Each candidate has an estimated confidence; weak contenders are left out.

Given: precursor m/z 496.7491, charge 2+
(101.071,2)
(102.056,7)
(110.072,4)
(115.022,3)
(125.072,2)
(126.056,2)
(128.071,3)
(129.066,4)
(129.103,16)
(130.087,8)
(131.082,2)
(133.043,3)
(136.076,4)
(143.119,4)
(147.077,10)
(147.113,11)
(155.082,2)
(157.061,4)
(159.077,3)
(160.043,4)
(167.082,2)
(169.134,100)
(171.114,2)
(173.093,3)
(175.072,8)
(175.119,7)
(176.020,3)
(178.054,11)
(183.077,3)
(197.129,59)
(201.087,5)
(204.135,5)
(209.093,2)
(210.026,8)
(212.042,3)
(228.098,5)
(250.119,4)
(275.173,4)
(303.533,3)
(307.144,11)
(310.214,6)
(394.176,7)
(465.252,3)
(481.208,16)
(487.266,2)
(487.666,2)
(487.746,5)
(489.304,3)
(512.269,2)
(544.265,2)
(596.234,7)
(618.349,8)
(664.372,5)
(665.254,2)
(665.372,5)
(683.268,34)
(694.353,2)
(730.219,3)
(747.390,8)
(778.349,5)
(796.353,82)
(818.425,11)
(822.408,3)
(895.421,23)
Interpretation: none found
Measured neutral mass: 991.484 Da

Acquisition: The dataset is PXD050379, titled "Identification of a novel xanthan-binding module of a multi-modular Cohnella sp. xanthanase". Sample from Cohnella sp. Experimental condition: strain: 56 VKM B-36720; genome: JAZDQE000000000; material: culture supernatant (secretome); extract: in-gel tryptic digest. Digestion: trypsin. Which instrument and fragmentation? Q Exactive HF and HCD.